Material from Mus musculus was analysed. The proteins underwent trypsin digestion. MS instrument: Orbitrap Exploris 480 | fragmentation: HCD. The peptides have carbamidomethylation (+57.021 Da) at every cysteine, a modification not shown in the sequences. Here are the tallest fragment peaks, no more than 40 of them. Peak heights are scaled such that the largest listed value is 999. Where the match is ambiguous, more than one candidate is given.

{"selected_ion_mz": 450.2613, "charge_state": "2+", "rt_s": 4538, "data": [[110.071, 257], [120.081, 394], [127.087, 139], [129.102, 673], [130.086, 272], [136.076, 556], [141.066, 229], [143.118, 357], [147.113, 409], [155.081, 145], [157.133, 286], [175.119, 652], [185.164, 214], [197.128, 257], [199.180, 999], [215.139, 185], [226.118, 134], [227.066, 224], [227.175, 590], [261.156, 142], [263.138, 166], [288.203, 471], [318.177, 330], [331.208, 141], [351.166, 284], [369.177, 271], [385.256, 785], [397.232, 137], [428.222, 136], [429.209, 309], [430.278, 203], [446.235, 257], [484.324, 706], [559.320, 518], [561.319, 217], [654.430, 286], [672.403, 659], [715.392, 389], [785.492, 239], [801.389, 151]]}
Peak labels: {"175.119": "y1", "331.208": "y3", "430.278": "y4", "561.319": "y5", "715.392": "y7", "157.133": "a2"}
Peptide candidates:
#1 ALGPMVVGR, 90%
Modifications: none | Theoretical neutral mass: 898.5059 Da | Precursor mass error: +2.4 ppm | Explained intensity: 14% | Backbone bonds with an ion: 5 of 8 | Organism: Mus musculus | Stretches of unproven order: A1-L2, G3-P4, V7-G8
Further peaks fit a co-eluting peptide: ILILQGNK [z=2] - y1 147.113, b2 227.175, y2 261.156, y3 318.177, y4 446.235, y5 559.320, y6 672.403, y7 785.492